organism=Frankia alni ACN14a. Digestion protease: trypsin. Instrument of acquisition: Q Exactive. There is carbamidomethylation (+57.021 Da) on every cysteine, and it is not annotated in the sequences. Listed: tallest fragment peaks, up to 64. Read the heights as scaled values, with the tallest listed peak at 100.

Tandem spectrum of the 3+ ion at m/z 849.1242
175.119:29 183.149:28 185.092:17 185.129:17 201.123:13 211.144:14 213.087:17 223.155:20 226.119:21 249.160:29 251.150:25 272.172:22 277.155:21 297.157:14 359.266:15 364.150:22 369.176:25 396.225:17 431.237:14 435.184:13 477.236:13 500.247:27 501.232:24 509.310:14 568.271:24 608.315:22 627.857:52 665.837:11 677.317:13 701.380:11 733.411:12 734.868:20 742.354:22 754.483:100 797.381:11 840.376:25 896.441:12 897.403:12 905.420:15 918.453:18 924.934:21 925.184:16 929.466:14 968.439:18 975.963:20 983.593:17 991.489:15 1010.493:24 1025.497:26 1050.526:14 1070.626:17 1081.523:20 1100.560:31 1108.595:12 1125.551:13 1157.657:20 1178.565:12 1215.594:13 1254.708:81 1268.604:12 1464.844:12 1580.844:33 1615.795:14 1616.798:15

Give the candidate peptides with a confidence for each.
IYAEYEALGAPLPSSTQPQAVLVK
ID confidence: 99%

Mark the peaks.
GAP internal	226.119
a2	249.160
b2	277.155
PQA internal	297.157
y3	359.266
YAE internal	364.150
PQAV internal	396.225
b4	477.236
PSSTQ internal	501.232
PQAVL internal	509.310
y12^2+	627.857
y7	754.483
b7	840.376
y9	983.593
b9	1010.493
y10	1070.626
b10	1081.523
y11	1157.657
b11	1178.565
y12	1254.708
y14	1464.844

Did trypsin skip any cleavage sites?
None were missed.

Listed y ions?
y3, y7, y9, y10, y11, y12 and y14.

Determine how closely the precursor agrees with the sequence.
m/z calculated: 849.1231. Resulting error: +1.3 ppm.

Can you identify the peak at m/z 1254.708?
m/z 1254.708 is due to y12, that is, the last 12 residues (PSSTQPQAVLVK), charge 1+.